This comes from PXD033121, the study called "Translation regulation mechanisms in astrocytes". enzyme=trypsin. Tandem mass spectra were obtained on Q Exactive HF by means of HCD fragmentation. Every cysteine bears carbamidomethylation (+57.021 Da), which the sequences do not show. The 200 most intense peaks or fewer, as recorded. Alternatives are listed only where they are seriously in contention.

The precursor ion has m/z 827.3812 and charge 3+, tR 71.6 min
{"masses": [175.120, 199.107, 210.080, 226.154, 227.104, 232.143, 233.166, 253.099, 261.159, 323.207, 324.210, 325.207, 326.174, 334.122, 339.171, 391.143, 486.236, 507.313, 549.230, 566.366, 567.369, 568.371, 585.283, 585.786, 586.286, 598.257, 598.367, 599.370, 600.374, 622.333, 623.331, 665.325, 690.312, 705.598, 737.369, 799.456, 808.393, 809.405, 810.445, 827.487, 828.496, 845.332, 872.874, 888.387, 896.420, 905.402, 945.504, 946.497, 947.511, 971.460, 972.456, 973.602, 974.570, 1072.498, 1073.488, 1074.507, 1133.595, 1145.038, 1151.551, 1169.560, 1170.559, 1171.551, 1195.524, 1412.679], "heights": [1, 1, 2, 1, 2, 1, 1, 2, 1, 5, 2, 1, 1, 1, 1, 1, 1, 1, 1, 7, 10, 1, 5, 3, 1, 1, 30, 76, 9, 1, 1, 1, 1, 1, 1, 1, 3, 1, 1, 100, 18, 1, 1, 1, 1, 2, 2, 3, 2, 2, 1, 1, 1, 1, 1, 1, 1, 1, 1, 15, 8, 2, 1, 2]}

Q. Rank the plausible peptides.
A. WM[Oxidation]GWINTYSGVPTYADDFKGR [98%]

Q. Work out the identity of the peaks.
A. {"175.120": "y1", "232.143": "y2", "334.122": "b2", "391.143": "b3", "486.236": "y8 2+", "507.313": "y4", "585.283": "y10 2+", "585.786": "y10 2+ 13C", "586.286": "y10 2+ 13C2", "622.333": "y5", "690.312": "b5", "737.369": "y6", "808.393": "y7", "888.387": "b7-NH3", "905.402": "b7", "971.460": "y8", "972.456": "y8 13C", "1072.498": "y9", "1151.551": "y10-H2O", "1169.560": "y10", "1170.559": "y10 13C", "1412.679": "y13"}

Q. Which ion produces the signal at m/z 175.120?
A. The identity of the m/z 175.120 peak is y1: the last residue (R), charge 1+.

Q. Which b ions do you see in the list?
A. b2, b3, b5 and b7.